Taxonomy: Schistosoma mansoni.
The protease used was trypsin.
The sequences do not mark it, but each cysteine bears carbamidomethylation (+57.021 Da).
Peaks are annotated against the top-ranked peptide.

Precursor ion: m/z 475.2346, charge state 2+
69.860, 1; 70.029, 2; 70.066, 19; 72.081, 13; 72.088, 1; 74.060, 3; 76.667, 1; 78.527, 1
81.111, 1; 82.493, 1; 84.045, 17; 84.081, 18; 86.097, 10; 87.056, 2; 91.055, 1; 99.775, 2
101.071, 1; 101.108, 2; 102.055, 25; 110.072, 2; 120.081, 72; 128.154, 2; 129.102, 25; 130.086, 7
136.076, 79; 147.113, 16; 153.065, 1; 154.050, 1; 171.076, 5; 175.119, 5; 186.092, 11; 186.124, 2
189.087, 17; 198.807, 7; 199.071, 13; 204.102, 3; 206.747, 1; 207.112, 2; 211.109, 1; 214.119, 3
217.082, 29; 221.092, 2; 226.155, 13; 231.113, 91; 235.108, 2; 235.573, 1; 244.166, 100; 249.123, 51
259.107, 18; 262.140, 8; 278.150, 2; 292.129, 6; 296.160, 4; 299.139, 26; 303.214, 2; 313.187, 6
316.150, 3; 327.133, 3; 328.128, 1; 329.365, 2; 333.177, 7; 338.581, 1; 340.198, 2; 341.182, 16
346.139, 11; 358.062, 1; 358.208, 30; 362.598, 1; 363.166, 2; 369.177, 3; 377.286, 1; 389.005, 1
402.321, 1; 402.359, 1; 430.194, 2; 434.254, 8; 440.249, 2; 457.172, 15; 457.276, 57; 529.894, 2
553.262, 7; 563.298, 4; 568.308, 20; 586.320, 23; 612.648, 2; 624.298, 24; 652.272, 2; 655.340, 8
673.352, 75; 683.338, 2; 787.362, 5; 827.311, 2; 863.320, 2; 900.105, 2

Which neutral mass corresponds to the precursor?
Taking the proton mass 1.00728 off the m/z and then multiplying by 2 gives 948.455 Da.

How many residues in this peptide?
It has 8 residues.

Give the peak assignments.
y1 = 147.113, y2 = 244.166, y3 = 358.208, y4 = 457.276, y5 = 586.320, y6 = 673.352, y1-H2O = 129.102, y1-NH3 = 130.086, y2-H2O = 226.155, y3-H2O = 340.198, y3-NH3 = 341.182, y4-NH3 = 440.249, y5-H2O = 568.308, y6-H2O = 655.340, b2-H2O = 259.107, b3-H2O = 346.139, a1 = 102.055, a2 = 249.123, int(VN-CO) = 186.124, int(SE-CO) = 189.087, int(SE-H2O) = 199.071, int(FS-CO) = 207.112, int(VN) = 214.119, int(SE) = 217.082, int(FS) = 235.108, int(SEV) = 316.150, int(SEVN) = 430.194, imm(P) = 70.066, imm(V) = 72.081, imm(E-H2O) = 84.045, imm(K-NH3) = 84.081, imm(N) = 87.056, imm(K) = 101.108, imm(F) = 120.081

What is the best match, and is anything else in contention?
#1 EFSEVNPK (firm)
Probable second peptide in the scan: YYAGYADK [z=2] - y2 = 262.140, b2 = 327.133, y3 = 333.177, y5 = 553.262, y6 = 624.298, y7 = 787.362